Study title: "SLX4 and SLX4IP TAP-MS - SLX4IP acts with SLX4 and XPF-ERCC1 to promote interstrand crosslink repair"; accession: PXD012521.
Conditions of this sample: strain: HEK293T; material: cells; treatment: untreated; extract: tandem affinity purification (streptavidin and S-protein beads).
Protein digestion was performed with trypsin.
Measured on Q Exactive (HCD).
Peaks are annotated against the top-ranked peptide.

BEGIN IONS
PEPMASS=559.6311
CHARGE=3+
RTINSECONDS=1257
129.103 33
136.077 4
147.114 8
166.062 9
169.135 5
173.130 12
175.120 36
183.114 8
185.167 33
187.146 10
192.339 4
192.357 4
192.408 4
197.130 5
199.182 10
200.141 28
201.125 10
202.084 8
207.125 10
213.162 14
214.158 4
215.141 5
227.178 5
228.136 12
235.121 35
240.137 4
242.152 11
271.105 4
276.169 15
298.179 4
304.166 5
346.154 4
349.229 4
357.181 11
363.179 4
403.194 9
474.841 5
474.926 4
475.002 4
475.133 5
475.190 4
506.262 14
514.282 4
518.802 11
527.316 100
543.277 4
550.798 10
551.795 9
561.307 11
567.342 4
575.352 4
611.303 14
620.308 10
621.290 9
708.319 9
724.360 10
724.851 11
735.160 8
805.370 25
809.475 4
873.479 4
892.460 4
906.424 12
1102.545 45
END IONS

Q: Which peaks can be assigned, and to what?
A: y1 +R = 175.120, y2 +T = 276.169, y4 +TE = 506.262, y5 +D = 621.290, y6 +S = 708.319, y7 +P = 805.370, y7^2 = 403.194, y8 +T = 906.424, y10 +PV = 1102.545, y11^2 +H = 620.308, b2 +VL = 213.162, y6-17^2 = 346.154, y11-18^2 = 611.303, a2 = 185.167, internal-PVT = 298.179, internal-QPH = 363.179

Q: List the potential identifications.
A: VLQPHPVTPSDTETR, confident

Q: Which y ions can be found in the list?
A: y1, y2, y4, y5, y6, y7, y8, y10 and y11.

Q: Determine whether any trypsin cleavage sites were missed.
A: No, none.

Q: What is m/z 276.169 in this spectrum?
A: m/z 276.169 is y2: the last 2 residues (TR), charge 1+.

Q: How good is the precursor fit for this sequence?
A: Compared with the calculated m/z (559.6249), the error amounts to +11.0 ppm.